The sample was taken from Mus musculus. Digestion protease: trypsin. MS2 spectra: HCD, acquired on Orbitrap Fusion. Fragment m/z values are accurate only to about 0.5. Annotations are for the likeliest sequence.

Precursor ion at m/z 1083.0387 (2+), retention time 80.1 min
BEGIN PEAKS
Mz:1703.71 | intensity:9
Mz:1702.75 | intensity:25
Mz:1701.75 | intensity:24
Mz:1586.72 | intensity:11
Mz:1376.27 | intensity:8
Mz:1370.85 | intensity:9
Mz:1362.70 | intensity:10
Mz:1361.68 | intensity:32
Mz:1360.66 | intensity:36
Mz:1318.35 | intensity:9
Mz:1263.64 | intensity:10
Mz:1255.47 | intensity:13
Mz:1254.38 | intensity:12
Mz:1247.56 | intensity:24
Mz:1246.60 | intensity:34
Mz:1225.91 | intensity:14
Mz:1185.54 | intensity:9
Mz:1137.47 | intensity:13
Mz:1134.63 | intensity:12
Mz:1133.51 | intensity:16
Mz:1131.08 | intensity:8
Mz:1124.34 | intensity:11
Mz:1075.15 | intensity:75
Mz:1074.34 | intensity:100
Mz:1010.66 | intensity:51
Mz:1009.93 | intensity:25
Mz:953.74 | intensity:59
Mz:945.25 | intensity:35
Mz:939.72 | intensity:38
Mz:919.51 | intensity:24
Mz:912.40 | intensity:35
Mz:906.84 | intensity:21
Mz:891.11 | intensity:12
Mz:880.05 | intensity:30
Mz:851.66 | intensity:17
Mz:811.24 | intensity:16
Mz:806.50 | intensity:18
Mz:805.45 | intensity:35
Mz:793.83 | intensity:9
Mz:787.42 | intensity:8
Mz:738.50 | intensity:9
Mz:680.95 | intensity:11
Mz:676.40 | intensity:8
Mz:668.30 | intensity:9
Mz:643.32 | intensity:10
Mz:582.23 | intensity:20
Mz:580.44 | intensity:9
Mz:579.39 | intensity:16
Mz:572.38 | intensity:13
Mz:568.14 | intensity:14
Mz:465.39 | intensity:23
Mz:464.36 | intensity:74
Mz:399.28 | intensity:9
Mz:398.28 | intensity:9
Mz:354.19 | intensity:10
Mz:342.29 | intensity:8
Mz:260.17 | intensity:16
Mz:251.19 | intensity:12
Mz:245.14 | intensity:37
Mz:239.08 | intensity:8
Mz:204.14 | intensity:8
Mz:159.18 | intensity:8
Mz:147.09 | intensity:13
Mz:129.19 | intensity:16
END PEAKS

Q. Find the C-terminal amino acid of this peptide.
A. K (lysine).

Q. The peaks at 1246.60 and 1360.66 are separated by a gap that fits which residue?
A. The gap amounts to 114.06; the matching residue is asparagine (N) at residue mass 114.04.

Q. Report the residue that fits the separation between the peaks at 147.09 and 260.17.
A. The residue matching the gap of 113.08 is leucine or isoleucine (L/I), residue mass 113.08.

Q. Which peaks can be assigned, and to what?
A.
147.09	y1
260.17	y2
464.36	y4
579.39	y5
805.45	y7
919.51	y8
239.08	b2
354.19	b3
582.23	b5
738.50	b6
1246.60	b10
1360.66	b11
680.95	b11^2
1586.72	b13
1701.75	b14
880.05	b15^2
953.74	b16^2
129.19	y1-H2O
787.42	y7-H2O
1263.64	y11-NH3
1133.51	b9 or y10
1074.34	prec-H2O^2
465.39	y4 13C
806.50	y7 13C
1247.56	b10 13C
1361.68	b11 13C
1702.75	b14 13C

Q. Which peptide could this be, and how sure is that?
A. HTDLDRFFTINPEDGFIK [0.99]

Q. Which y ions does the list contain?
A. y1, y2, y4, y5, y7 and y8.

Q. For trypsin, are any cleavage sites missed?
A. 1, namely after R6.

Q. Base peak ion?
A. At m/z 1074.34 the ion is prec-H2O^2, which denotes the whole peptide after loss of water.

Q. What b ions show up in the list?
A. b2, b3, b5, b6, b10, b11, b13, b14, b15 and b16.